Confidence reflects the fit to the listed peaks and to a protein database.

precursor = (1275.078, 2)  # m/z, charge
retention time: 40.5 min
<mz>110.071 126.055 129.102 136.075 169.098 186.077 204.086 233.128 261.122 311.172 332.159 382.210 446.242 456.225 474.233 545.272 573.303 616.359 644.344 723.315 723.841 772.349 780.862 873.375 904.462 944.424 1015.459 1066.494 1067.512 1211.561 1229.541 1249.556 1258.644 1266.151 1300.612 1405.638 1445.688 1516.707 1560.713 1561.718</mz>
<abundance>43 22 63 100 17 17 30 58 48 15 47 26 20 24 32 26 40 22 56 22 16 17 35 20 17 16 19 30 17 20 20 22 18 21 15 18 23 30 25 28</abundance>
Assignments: 723.315 = y6, 1066.494 = y10, 1229.541 = y11, 1300.612 = y12, 1560.713 = y14, 780.862 = y14²⁺, 1249.556 = b11, 1211.561 = y11-H2O, 772.349 = y14-NH3²⁺, 169.098 = b2-NH3, 332.159 = b3-NH3, 110.071 = Imm-H, 136.075 = Imm-Y, 1561.718 = y14 isotope
Candidate: GKYYDGAYAPYAYGASKYYGSHP - 60% or something unlisted - 40%
Precursor neutral mass: 2548.141 Da

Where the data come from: Sample: Diaphorina citri. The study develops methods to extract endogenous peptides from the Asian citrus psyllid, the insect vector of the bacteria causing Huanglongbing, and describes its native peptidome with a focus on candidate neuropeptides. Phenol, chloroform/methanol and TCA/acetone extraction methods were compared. Proteolytic digestion was not part of the sample preparation. MS instrument: Orbitrap Fusion Lumos.